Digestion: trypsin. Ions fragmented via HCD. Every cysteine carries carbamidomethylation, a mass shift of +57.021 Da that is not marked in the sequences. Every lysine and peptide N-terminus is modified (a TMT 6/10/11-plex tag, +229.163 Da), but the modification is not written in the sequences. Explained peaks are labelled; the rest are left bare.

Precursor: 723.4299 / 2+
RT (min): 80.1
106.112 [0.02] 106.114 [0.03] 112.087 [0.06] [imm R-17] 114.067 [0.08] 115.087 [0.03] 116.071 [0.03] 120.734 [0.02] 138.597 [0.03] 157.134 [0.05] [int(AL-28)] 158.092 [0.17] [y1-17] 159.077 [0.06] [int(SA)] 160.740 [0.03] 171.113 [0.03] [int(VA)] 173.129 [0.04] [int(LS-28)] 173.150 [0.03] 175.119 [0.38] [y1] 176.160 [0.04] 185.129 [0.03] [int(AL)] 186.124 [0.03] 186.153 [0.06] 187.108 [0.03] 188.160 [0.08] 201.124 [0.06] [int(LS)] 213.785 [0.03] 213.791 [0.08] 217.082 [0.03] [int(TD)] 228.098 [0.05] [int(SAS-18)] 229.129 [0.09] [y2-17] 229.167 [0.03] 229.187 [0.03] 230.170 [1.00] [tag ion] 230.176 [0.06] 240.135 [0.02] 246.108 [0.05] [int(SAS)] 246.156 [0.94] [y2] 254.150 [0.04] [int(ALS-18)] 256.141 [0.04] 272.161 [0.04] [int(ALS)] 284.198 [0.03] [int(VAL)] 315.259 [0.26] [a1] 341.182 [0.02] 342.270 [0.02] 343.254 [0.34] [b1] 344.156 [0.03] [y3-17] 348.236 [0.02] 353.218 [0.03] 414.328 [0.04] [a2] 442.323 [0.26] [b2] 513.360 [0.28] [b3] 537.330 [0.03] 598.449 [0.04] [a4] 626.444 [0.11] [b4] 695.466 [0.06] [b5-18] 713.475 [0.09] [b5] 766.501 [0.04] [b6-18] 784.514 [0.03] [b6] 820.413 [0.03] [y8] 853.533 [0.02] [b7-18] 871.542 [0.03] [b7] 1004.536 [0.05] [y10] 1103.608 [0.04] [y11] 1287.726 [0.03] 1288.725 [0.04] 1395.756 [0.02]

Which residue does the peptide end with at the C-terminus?
R, arginine.

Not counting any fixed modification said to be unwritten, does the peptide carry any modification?
Nope.

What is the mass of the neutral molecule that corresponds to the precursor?
Subtract 1.00728 from the m/z and multiply the result by 2: 1444.845 Da.

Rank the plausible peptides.
IVALSASLTDAR (0.99)

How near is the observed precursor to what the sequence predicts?
The computed m/z is 723.4299; the error is therefore 0.0 ppm.

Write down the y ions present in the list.
y1, y2, y8, y10 and y11.

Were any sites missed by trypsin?
None present.

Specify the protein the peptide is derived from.
U5 small nuclear ribonucleoprotein 200 kDa helicase (Brr2, Q9VUV9), residues 1486 to 1497.